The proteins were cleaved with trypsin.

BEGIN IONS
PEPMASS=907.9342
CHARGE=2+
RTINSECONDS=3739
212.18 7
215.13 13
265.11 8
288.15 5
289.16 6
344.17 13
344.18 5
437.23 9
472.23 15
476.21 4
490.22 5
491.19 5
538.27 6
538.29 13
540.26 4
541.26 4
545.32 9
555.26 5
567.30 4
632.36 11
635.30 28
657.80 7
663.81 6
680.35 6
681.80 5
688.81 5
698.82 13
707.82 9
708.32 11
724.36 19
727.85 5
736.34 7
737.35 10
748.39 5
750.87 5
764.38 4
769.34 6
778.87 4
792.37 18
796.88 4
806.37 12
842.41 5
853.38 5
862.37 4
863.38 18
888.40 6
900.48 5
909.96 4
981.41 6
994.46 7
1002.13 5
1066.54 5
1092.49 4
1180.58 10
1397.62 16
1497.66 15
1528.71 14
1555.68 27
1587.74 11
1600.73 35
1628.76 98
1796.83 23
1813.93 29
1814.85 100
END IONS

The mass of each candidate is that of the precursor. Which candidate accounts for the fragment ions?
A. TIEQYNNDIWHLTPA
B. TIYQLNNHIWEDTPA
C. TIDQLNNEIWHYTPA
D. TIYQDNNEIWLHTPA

TIEQYNNDIWHLTPA, choice A. Matched b and y ions: 13 for A, 3 for B, 3 for C and 5 for D.

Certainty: confident
Identified fragments: [(288.15, "y3"), (344.18, "b3"), (437.23, "internal-IWH"), (472.23, "b4"), (538.27, "internal-WHLT"), (538.29, "y5"), (635.30, "b5"), (663.81, "y11-NH3++"), (698.82, "b11-H2O++"), (707.82, "b11++"), (708.32, "b11++ isotope"), (724.36, "y6"), (727.85, "y12-NH3++"), (736.34, "y12++"), (764.38, "b12++"), (792.37, "y13-NH3++"), (806.37, "b13-NH3++"), (863.38, "b7"), (1066.54, "y9"), (1180.58, "y10"), (1397.62, "b11-NH3"), (1600.73, "y13"), (1628.76, "b13"), (1814.85, "prec")]